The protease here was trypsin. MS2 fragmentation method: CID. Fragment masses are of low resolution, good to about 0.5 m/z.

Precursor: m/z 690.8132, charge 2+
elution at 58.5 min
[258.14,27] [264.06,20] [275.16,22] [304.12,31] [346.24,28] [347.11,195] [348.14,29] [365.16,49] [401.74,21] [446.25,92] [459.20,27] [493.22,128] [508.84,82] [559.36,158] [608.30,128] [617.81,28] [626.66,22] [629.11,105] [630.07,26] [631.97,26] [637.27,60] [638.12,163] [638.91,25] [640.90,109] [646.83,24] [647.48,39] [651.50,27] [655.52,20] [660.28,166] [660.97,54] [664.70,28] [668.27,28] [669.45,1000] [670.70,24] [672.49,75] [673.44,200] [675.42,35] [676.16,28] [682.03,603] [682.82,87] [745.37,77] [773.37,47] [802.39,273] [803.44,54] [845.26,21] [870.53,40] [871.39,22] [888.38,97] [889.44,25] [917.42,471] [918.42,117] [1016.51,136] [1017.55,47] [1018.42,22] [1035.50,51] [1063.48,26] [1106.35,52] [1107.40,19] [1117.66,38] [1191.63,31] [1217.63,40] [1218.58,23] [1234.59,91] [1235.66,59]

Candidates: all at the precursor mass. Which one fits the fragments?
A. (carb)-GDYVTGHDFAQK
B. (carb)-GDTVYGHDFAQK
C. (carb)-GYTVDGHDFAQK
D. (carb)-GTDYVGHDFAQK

C

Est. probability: 0.85
Fragment assignments: 275.16 = y2, 346.24 = y3, 493.22 = y4, 608.30 = y5, 802.39 = y7, 401.74 = y7^2+, 917.42 = y8, 459.20 = y8^2+, 1016.51 = y9, 508.84 = y9^2+, 1117.66 = y10, 559.36 = y10^2+, 640.90 = y11^2+, 264.06 = b2, 365.16 = b3, 773.37 = b7, 888.38 = b8, 1035.50 = b9, 1106.35 = b10, 1234.59 = b11, 258.14 = y2-NH3, 347.11 = b3-H2O, 446.25 = b4-H2O, 682.03 = precursor-H2O^2+, 803.44 = y7 13C, 889.44 = b8 13C, 918.42 = y8 13C, 1107.40 = b10 13C, 1235.66 = b11 13C